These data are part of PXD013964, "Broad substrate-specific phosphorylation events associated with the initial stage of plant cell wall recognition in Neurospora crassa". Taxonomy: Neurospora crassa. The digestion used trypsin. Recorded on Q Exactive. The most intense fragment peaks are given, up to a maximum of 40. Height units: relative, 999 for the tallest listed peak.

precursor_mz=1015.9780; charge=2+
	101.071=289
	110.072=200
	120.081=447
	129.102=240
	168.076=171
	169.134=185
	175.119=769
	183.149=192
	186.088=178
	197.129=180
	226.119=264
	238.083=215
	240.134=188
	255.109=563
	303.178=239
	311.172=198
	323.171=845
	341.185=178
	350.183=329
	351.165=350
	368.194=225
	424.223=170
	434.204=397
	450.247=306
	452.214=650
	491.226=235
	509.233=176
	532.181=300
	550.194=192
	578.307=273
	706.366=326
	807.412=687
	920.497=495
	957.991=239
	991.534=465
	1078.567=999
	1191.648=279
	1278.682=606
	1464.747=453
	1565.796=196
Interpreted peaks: 175.119 -> y1 +R, 303.178 -> y2 +Q, 450.247 -> y3 +F, 578.307 -> y4 +Q, 706.366 -> y5 +Q, 807.412 -> y6 +T, 920.497 -> y7 +L, 991.534 -> y8 +A, 1078.567 -> y9 +S, 1191.648 -> y10 +L, 1278.682 -> y11 +S, 1464.747 -> y13 +GE, 1565.796 -> y14 +T, 186.088 -> b2 +QG, 168.076 -> b2-H2O, 255.109 -> b3-H3PO4, 368.194 -> b4-H3PO4, 550.194 -> b5-NH3, 101.071 -> a1, 120.081 -> F immonium
Peptide matches:
* QGS[+79.9663]LTGESLSALTQQFQR, 98%
Mods: phosphorylation on S3
Chemical formula: C82H136N25O33P
Protein: Spindle poison sensitivity protein Scp3 (NCU05007, Q7RWD0)
Observed mass: 2029.941 Da